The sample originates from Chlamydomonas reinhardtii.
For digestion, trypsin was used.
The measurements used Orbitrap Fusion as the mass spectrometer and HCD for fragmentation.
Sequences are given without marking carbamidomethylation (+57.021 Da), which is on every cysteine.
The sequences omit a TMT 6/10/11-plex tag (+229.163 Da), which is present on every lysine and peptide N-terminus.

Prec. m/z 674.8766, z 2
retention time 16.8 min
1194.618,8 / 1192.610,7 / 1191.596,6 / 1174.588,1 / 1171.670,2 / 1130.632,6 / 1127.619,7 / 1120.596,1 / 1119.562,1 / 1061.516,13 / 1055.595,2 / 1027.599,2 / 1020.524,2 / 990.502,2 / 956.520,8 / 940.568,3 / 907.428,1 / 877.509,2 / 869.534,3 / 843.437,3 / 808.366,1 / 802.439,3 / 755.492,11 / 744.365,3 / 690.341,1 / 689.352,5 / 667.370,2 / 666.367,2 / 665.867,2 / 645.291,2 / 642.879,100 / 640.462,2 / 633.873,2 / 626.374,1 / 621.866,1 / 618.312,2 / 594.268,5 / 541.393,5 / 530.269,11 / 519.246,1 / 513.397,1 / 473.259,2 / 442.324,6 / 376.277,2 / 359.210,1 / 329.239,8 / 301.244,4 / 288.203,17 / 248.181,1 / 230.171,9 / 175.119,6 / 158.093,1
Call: VLVVDGGASM(ox)R, near certain, 99%
Formula: C54[13C]4H102N15[15N]O18S
Cleavages seen: 9 of 10
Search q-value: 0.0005
From protein: 4-hydroxy-4-methyl-2-oxoglutarate aldolase (CHLRE_13g578150v5, A0A2K3D0A3)
Precursor neutral mass: 1347.739 Da
Peak annotations: 175.119 [y1] | 594.268 [y6] | 808.366 [y8] | 907.428 [y9] | 1020.524 [y10] | 329.239 [b1] | 442.324 [b2] | 541.393 [b3] | 640.462 [b4] | 755.492 [b5] | 869.534 [b7] | 940.568 [b8] | 1027.599 [b9] | 158.093 [y1-NH3] | 530.269 [y6-CH4SO] | 744.365 [y8-CH4SO] | 843.437 [y9-CH4SO] | 956.520 [y10-CH4SO] | 301.244 [a1] | 513.397 [a3] | 642.879 [parent-CH4SO 2+] | 665.867 [parent-H2O 2+] | 666.367 [parent-NH3 2+] | 230.171 [whole tag]